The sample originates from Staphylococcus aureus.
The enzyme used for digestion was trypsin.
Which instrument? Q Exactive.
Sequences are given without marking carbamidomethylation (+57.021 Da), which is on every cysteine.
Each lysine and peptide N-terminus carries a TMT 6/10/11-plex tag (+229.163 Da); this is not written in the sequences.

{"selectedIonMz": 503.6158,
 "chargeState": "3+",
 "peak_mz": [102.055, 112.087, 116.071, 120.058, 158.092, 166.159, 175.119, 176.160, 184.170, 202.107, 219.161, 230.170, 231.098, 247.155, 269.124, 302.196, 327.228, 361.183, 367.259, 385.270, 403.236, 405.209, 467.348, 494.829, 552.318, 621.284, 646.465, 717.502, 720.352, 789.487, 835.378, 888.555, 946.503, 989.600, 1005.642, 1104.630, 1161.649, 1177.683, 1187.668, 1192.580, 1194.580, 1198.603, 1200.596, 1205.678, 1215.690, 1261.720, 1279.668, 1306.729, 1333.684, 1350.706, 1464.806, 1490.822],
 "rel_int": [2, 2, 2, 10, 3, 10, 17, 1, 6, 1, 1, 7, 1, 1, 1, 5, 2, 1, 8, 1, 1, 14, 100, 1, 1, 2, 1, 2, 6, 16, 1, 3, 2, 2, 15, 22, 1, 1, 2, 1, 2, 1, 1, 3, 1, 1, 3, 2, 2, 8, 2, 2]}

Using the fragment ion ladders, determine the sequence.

The 3+ precursor ion, m/z 503.6158, has neutral mass 1507.826 Da.

From a start of water plus a proton (19.018), the y ions read from the C-terminal end:
y1 175.119: +156.101 = R
y3 405.209: +230.090 = a gap that may be E + T, or M + V (this step gives no order)
y5 621.284: +216.075 = a gap that may be D + T, or E + S (this step gives no order)
y6 720.352: +99.068 = V
y7 835.378: +115.026 = D
End of the y ladder to MH+: 673.45 = a gap that may be K(+229.16) + S, after taking off the terminal +229.16 (this step gives no order)

We read the b series from the N-terminus, starting from a proton (1.007):
b ion 789.487: +788.480 = a gap, not read here
b ion 888.555: +99.068 = V
b ion 989.600: +101.045 = T
b ion 1104.630: +115.030 = D
b ion 1205.678: +101.048 = T
Beyond the last b ion, up to the whole peptide (MH+, less water): 285.14 = a gap that may be E + R, or V + W (this step gives no order)

The complement of y 175.119 lies 129.04 from b 1205.678: E

That gives <gap 673.45>DVTDTER; these steps do not settle the rest.

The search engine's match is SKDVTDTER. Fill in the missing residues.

- [TMT6plex]-SK[TMT6plex]: calculated 673.453, observed 673.45
Its calculated mass is 1507.825 Da, and the precursor gives 1507.826.

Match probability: 99%
Assignments:
175.119	y(1)+
405.209	y(3)+
621.284	y(5)+
720.352	y(6)+
835.378	y(7)+
789.487	b(3)+
888.555	b(4)+
989.600	b(5)+
1104.630	b(6)+
1205.678	b(7)+
158.092	y(1)-NH3+
1187.668	b(7)-H2O+
646.465	a(2)+
1177.683	a(7)+
102.055	E immonium
112.087	R-NH3 immonium
230.170	intact tag